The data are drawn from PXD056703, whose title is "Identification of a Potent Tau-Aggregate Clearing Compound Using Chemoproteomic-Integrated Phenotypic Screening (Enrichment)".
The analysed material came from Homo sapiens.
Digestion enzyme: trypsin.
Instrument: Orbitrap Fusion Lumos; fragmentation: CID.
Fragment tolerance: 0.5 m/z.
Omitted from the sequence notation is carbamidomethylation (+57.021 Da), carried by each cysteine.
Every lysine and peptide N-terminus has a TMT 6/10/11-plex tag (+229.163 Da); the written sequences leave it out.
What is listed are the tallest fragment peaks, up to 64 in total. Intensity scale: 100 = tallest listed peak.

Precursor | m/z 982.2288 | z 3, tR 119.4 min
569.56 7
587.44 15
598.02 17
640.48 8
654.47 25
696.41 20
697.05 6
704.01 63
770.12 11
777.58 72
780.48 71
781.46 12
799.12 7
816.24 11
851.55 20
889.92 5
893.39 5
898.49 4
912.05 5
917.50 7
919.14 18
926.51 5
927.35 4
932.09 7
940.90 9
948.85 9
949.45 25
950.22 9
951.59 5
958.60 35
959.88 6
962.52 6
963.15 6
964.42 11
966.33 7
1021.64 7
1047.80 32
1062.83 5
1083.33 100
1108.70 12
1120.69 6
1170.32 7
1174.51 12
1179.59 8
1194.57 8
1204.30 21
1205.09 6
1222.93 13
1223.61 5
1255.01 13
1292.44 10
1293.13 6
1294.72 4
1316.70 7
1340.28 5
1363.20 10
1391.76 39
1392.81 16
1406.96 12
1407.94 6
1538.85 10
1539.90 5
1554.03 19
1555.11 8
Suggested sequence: KPPNLEGIVFPGESGLAPGSYK
Probability: 99%
Other possibilities: n/a
Mods: only the fixed ones | Elemental formula: C128[13C]12H221N28[15N]3O37 | Monoisotopic mass: 2943.6678 Da | Precursor error: -1.1 ppm | Taxon: Homo sapiens | Observed mass: 2943.665 Da | Residues whose order the peaks leave open: P2-E6, G12-E13, G15-L16, P18-K22
Explained peaks:
780.48 → y5
851.55 → y6
1021.64 → y8
1108.70 → y9
1294.72 → y11
1391.76 → y12
696.41 → y12 2+
1538.85 → y13
770.12 → y13 2+
1179.59 → y21 2+
587.44 → b1
569.56 → b6 2+
598.02 → b7 2+
654.47 → b8 2+
1406.96 → b9
704.01 → b9 2+
1554.03 → b10
777.58 → b10 2+
919.14 → b13 2+
962.52 → b14 2+
1047.80 → b16 2+
1083.33 → b17 2+
1120.69 → b6-NH3
781.46 → y5 iso1
1392.81 → y12 iso1
1407.94 → b9 iso1
1539.90 → y13 iso1
1555.11 → b10 iso1